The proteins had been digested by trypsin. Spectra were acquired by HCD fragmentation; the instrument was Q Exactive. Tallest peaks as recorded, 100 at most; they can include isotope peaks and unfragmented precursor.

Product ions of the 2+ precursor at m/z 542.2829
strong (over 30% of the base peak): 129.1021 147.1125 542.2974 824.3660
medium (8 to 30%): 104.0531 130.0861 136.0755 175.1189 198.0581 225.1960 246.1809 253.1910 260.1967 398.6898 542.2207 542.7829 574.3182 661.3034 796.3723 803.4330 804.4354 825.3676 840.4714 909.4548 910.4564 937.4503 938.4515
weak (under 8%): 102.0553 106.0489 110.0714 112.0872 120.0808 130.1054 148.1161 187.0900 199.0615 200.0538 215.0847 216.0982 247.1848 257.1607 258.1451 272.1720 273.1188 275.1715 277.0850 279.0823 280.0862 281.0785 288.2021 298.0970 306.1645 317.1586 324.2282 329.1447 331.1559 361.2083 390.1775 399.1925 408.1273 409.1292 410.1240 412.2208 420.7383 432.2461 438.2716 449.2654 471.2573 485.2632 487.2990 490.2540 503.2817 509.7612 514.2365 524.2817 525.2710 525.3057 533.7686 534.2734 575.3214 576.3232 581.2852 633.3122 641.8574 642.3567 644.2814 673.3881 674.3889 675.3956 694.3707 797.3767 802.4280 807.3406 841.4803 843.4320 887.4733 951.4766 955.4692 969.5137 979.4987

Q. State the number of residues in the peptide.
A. Its length is 8 residues.

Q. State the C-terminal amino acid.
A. That is lysine (K).

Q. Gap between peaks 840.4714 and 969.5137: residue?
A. Gap 129.0423: glutamate (E), residue mass 129.0426.

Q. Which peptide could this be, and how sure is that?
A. NENRFYLK
Assignment confidence: very high

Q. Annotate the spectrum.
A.
ion	m/z
immonium E	102.0553
immonium R-NH3	112.0872
immonium F	120.0808
y1-H2O	129.1021
y1-NH3	130.0861
y1-H2O M+1	130.1054
immonium Y	136.0755
y1	147.1125
y1 M+1	148.1161
a2	216.0982
y2	260.1967
b5^2	331.1559
y6^2	420.7383
y7^2	485.2632
b4	514.2365
parent-NH3^2	533.7686
parent-NH3^2 M+1	534.2734
int(NRFY)	581.2852
a5	633.3122
b5-NH3	644.2814
b5	661.3034
a6	796.3723
a6 M+1	797.3767
b6-NH3	807.3406
b6	824.3660
b6 M+1	825.3676
y6	840.4714
y6 M+1	841.4803
a7	909.4548
a7 M+1	910.4564
b7	937.4503
b7 M+1	938.4515
y7	969.5137
Probable co-eluting peptide: MM[Oxidation]EVAAADVK [z=2] - y2 246.1809, b2 279.0823, y3 361.2083, b3 408.1273, y4 432.2461, y5 503.2817, y6 574.3182, y7 673.3881, y8 802.4280